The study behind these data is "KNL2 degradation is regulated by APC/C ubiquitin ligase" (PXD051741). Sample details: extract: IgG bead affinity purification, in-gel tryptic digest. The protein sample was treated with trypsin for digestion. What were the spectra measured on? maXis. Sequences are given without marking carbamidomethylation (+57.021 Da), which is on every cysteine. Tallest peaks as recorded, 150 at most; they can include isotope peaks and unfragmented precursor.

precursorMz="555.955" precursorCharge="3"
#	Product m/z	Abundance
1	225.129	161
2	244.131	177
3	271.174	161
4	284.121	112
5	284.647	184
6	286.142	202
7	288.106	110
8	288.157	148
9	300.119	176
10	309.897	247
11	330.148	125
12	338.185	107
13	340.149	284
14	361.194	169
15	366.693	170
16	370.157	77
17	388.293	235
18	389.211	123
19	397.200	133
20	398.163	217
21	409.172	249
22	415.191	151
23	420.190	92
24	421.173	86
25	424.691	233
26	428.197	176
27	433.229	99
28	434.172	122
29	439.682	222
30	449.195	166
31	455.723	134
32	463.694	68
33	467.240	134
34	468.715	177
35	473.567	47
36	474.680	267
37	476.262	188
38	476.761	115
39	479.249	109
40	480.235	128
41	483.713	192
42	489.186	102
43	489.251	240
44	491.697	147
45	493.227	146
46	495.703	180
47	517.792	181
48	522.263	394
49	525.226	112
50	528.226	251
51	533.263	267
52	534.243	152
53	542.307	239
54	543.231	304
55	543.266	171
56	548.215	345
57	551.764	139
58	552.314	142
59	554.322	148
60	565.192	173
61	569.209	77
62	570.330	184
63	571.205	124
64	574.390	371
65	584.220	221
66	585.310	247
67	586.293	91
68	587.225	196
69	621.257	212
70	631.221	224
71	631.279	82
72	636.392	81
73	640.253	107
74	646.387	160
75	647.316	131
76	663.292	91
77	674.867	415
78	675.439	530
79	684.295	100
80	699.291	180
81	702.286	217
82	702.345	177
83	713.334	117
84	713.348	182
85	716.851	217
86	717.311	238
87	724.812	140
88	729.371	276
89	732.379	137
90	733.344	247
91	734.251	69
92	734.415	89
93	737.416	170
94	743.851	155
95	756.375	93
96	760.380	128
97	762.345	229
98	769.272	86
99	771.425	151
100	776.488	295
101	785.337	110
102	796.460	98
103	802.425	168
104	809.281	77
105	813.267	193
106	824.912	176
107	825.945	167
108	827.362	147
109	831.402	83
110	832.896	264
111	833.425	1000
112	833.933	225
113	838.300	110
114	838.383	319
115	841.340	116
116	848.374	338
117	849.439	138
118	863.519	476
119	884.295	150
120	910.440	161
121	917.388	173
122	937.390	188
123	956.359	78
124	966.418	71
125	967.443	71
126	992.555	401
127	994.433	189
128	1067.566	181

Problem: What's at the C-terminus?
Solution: K, lysine.

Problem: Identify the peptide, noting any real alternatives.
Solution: STEVEQESTTSVLKK (confidence 0.99)

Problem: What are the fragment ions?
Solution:
prec++ 833.425
y6 675.439
y8 863.519
y12++ 674.867
y9 992.555
y5 574.390
y7 776.488
b5-H2O 528.226
y3 388.293
prec++ isotope 833.933
b3-H2O 300.119
b14++ 760.380
b7-H2O 785.337

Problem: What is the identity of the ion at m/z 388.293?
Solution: Assignment for m/z 388.293: y3, i.e. the last 3 residues (LKK), charge 1+.

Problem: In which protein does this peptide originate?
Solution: Protein HLB1 (HLB1, Q9FHY8), residues 123 to 137; it is shared, with other genes numbering 3.

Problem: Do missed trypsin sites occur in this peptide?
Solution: Total missed: 1 (after K14).

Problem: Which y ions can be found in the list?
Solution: y3, y5, y6, y7, y8, y9 and y12.